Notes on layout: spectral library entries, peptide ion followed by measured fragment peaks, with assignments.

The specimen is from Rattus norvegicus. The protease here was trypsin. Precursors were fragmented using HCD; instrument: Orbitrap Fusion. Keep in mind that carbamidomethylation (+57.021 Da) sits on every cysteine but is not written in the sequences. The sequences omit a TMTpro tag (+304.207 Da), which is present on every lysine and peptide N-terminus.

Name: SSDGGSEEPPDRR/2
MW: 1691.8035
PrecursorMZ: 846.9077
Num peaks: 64
122.769 49
136.076 51
157.109 98 y(1)-H2O
158.093 78 y(1)-NH3
175.119 999 y(1)
212.291 48
230.171 59
233.181 51
271.188 170
289.199 60
305.215 83 cleaved tag
310.139 61 int. PPD
313.210 175 y(2)-H2O
314.194 123 y(2)-NH3
320.680 74
323.225 100
331.220 414 y(2)
338.236 65
392.246 224 b(1)
411.210 70
424.219 159
448.230 73
451.284 54 a(2)
466.241 307 int. PPDR
467.225 97
479.279 50 b(2)
484.252 296
550.260 86 y(10)++
576.299 52 b(3)-H2O
580.321 178
594.306 628 b(3)
605.316 125
622.342 294 y(5)-H2O
623.325 87 y(5)-NH3
640.351 175 y(5)
651.327 80 b(4)
659.450 52
708.351 69 b(5)
721.034 142
750.387 53
759.359 66
759.851 59 b(12)++
767.416 238
768.857 81
795.381 90 b(6)
817.395 77
837.903 98 precursor-H2O++
924.423 189 b(7)
925.401 125
943.411 143
1021.467 61
1025.471 87 y(9)-NH3
1039.476 81
1053.466 399 b(8)
1064.485 53
1081.499 155 y(10)-H2O
1099.505 63 y(10)
1260.601 55
1362.593 99 b(11)
1381.589 63
1397.844 50
1483.422 51
1516.672 67
1734.312 66
Confidence in the match: 0.99

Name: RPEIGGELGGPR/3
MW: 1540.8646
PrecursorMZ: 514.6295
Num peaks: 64
140.082 188
155.082 61 int. GP
157.109 65 y(1)-H2O
158.093 198 y(1)-NH3
175.119 215 y(1)
199.108 165 int. PE-CO
212.140 130
215.114 111
227.103 364 int. PE
230.170 74
231.162 129 b(1)++
233.181 69
244.093 57 int. GGE
255.145 481 y(2)-NH3
271.175 83 b(2)-NH3++
272.172 87 y(2)
300.180 82
301.177 76
302.180 78
305.197 118
305.214 100 cleaved tag
307.197 84
312.167 291 y(3)-NH3
322.241 61
323.225 103
329.193 58 y(3)
330.212 85
340.187 63 int. PEI
342.130 64
344.209 203 b(3)++
369.188 214 y(4)-NH3
386.215 281 y(4)
388.288 58
419.294 85
444.289 517
451.320 158
457.772 81 b(6)++
482.272 65 y(5)-NH3
499.299 640 y(5)
508.297 144
522.294 364 b(7)++
539.823 100
550.388 55
578.836 58 b(8)++
607.346 170 b(9)++
635.858 147 b(10)++
670.385 322 b(3)-NH3
682.359 116
682.859 155
684.868 62
685.366 240 y(7)
690.872 216
691.372 468
693.379 331
693.881 410
708.379 73
734.474 74
742.385 726 y(8)
855.470 419 y(9)
883.445 91
984.511 77 y(10)
1081.564 999 y(11)
1111.571 56
1116.591 56
Confidence in the match: 0.99

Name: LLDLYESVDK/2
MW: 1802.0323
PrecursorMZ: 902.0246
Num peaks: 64
120.081 53
136.076 94 immonium Y
158.093 54
159.092 197
175.119 230
183.149 82
211.145 51
212.784 509
212.790 155
213.087 86
227.176 48
229.119 48 int. LD
230.170 359
232.177 105
245.077 63
248.194 47
259.614 54
287.135 46
301.556 66
304.152 58
304.162 734
304.230 94
305.215 432 cleaved tag
323.225 50
326.171 58
353.133 47
388.288 76
390.304 540 a(1)
418.283 77
418.299 999 b(1)
450.316 47
451.304 59
451.320 636 y(1)
458.243 45
503.387 46 a(2)
531.383 387 b(2)
566.347 256 y(2)
578.311 83
612.301 59
629.326 237
646.410 859 b(3)
665.416 82 y(3)
731.499 82 a(4)
748.474 64
752.448 190 y(4)
759.495 236 b(4)
776.467 248
808.402 69
815.390 104
875.535 140
881.490 95 y(5)
922.555 128 b(5)
1044.552 77 y(6)
1051.600 122 b(6)
1107.762 43
1138.635 43 b(7)
1141.582 52
1153.372 50
1157.637 65 y(7)
1475.679 46
1642.876 66
1644.875 64
1646.888 86
1647.885 122
Confidence in the match: 0.99

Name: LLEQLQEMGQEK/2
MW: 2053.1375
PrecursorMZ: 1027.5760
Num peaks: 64
138.055 50
160.044 42
175.108 68
175.119 42
178.166 39
179.170 81
195.077 43
226.119 170
230.171 253
233.181 92
248.194 44
265.953 39
274.176 97
301.555 100
304.230 55
305.215 506 cleaved tag
325.188 51
353.182 46 int. LEQ-H2O
371.193 57 int. LEQ
384.225 45
388.287 65
390.304 409 a(1)
418.283 66
418.299 999 b(1)
451.320 514 y(1)
499.287 122
503.389 74 a(2)
531.383 349 b(2)
549.170 41
580.364 175 y(2)
612.898 46
624.331 69
660.426 380 b(3)
665.699 42
666.890 39
677.452 117
722.987 134
760.489 57 a(4)
765.443 226 y(4)
788.485 358 b(4)
896.482 164 y(5)
901.567 160 b(5)
918.590 50
973.825 41
1019.567 58
1025.522 63 y(6)
1029.626 98 b(6)
1030.628 140
1136.558 63 y(7)-NH3
1153.582 45 y(7)
1154.586 63 y(7) M+1
1158.667 107 b(7)
1159.671 181
1261.086 45
1267.666 62
1289.705 51 b(8)
1402.101 47
1420.790 51
1473.231 41
1882.005 39
1894.008 45
1898.017 47
1900.036 50
1976.253 53
Confidence in the match: 0.99

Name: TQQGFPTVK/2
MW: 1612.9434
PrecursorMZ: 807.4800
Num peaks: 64
120.081 187 immonium F
136.076 99
158.093 44
175.119 71
181.097 66
201.124 42 int. TV
209.140 67
230.170 337
232.177 96
233.181 169
239.114 52
248.194 72
290.114 66
305.215 415 cleaved tag
347.135 67
362.236 110
378.267 107 a(1)
388.252 82
388.288 125
398.146 75
405.279 70
406.262 365 b(1)
416.157 142
423.289 43
433.273 152
434.167 61
444.282 45
451.320 970 y(1)
506.325 60 a(2)
516.311 111 b(2)-H2O
519.326 44
534.321 264 b(2)
550.389 242 y(2)
551.348 105
552.369 68
579.219 44
598.390 44
651.436 75 y(3)
661.421 72
662.379 308 b(3)
674.415 69
681.410 74
719.401 440 b(4)
721.746 75
728.439 59
730.478 77 y(4)-H2O
745.453 46
748.489 999 y(4)
799.462 42
816.491 44
821.447 49
838.475 492 a(5)
849.442 57 b(5)-NH3
866.470 516 b(5)
895.557 95 y(5)
952.579 103 y(6)
1064.567 68 b(7)
1135.646 49 a(8)
1163.635 49 b(8)
1452.808 51
1453.815 102
1457.823 50
1458.830 80
1459.832 142
Confidence in the match: 0.99

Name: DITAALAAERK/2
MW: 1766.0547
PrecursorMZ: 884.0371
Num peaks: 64
121.430 43
136.076 71
154.120 39
172.272 40
174.958 40
175.119 112
175.156 53
180.927 41
195.148 40
230.170 283
233.181 64
237.406 45
301.556 140
305.214 214 cleaved tag
306.681 41
349.805 44
388.287 58
397.465 40
404.282 83
406.262 43
418.298 45
419.488 45
420.241 397 b(1)
449.898 40
451.320 294 y(1)
521.289 72
533.325 66 b(2)
588.306 42
607.420 162 y(2)
617.876 61 y(9)++
634.371 45 b(3)
649.377 44
667.882 106
674.415 90 y(10)++
691.357 50
705.410 68 b(4)
721.285 133
758.358 49
776.447 73 b(5)
818.495 56
820.501 84
852.454 50
875.525 76 precursor-NH3++
878.534 58 y(5)
889.528 79 b(6)
915.526 54
974.514 59
991.620 46 y(6)
1031.605 48 b(8)
1062.655 71 y(7)
1129.085 48
1133.700 59 y(8)
1158.617 52
1177.631 79
1233.513 45
1234.741 138 y(9)
1347.824 258 y(10)
1425.557 47
1537.892 135
1591.910 149
1608.937 758
1609.938 999
1610.833 42
1638.939 61
Confidence in the match: 0.99